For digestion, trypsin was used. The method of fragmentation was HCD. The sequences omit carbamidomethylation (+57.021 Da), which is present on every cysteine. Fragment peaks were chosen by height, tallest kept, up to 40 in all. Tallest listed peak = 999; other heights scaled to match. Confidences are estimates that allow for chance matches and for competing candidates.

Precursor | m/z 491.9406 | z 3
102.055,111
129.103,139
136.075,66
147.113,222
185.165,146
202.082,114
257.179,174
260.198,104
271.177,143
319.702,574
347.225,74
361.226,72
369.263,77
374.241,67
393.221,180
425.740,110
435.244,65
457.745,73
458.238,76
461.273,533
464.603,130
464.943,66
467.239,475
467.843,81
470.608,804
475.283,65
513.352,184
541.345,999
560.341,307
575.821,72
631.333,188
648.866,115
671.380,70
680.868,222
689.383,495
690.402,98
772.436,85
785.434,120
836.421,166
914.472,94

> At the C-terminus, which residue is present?
Lysine, written K.

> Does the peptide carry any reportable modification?
Yes, oxidation on M7.

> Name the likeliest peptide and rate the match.
LVRTAPM(ox)EVSNLK
P(correct): 0.99

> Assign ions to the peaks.
102.055 is imm E, 129.103 is y1-18, 147.113 is y1, 185.165 is a2, 202.082 is int SN, 260.198 is y2, 271.177 is b5^2+, 319.702 is b6^2+, 369.263 is b3, 374.241 is y3, 393.221 is b7^2+, 435.244 is y8-64^2+, 457.745 is b8^2+, 458.238 is y8-18^2+, 461.273 is y4, 467.239 is y8^2+, 470.608 is precursor-64^3+, 513.352 is a5, 541.345 is b5, 560.341 is y5, 631.333 is y11^2+, 648.866 is y12-64^2+, 680.868 is y12^2+, 689.383 is y6, 785.434 is b7, 836.421 is y7, 914.472 is b8

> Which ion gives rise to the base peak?
At m/z 541.345: b5, corresponding to the first 5 residues (LVRTA), charge 1+.

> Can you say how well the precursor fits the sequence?
Error in ppm: -1.4 (calculated m/z 491.9413).

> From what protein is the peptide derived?
Receptor-type tyrosine-protein phosphatase beta (PTPRB, P23467), residues 284 to 296.

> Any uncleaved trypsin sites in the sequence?
Yes: after R3 (1 in all).